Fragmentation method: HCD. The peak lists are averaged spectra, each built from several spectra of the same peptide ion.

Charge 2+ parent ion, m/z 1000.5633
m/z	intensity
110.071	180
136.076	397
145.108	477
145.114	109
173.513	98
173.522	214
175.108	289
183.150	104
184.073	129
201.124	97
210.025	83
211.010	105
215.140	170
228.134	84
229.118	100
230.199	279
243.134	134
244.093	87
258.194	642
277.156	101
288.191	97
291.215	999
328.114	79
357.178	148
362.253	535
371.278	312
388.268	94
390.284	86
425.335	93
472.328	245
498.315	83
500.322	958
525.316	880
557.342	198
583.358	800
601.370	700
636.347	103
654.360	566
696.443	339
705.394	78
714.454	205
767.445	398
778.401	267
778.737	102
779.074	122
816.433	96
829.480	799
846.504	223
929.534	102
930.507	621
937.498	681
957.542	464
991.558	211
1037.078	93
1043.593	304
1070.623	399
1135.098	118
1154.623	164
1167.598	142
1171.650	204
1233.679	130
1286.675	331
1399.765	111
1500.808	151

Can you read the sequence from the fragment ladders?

The neutral mass is 1999.112 Da for the 2+ precursor at m/z 1000.5633.

y ladder, starting at 19.018 for water plus a proton, read from the C-terminus:
y1 291.215: +272.197 = K(+144.10)
y2 362.253: +71.038 = A
y3 525.316: +163.063 = Y
y4 654.360: +129.044 = E
y5 767.445: +113.085 = L/I
y6 930.507: +163.062 = Y
y7 1043.593: +113.086 = L/I
y8 1171.650: +128.057 = Q
y9 1286.675: +115.025 = D
y10 1399.765: +113.090 = L/I
y11 1500.808: +101.043 = T
Spacing between the final y ion and MH+: 499.31 = an unread stretch

We read the b series from the N-terminus, starting from a proton (1.007):
b1 258.194: +257.187 = L/I with the terminal +144.10
b2 371.278: +113.084 = L/I
b3 500.322: +129.044 = E
b4 601.370: +101.048 = T
b5 714.454: +113.084 = L/I
b6 829.480: +115.026 = D
b7 957.542: +128.062 = Q
b8 1070.623: +113.081 = L/I
b9 1233.679: +163.056 = Y

(+144.10)-LLETIDQLYLEYAK(+144.10) is the matched peptide, and its calculated mass is 1999.112 Da. The steps do not tell L from I, so the letters chosen there are not shown by the ladders.

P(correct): 99%
Fragment annotation:
291.22  y1
362.25  y2
525.32  y3
654.36  y4
767.45  y5
930.51  y6
1043.59  y7
1171.65  y8
1286.68  y9
1399.77  y10
1500.81  y11
258.19  b1
371.28  b2
500.32  b3
601.37  b4
714.45  b5
829.48  b6
957.54  b7
1070.62  b8
1233.68  b9
636.35  y4-H2O
1154.62  y8-NH3
583.36  b4-H2O
696.44  b5-H2O
230.20  a1
472.33  a3
929.53  a7
991.56  precursor-H2O 2+
201.12  internal ID-CO
215.14  internal TI
229.12  internal ID
243.13  internal LE
244.09  internal DQ
277.16  internal LY
357.18  internal IDQ
136.08  immonium Y
145.11  cleaved tag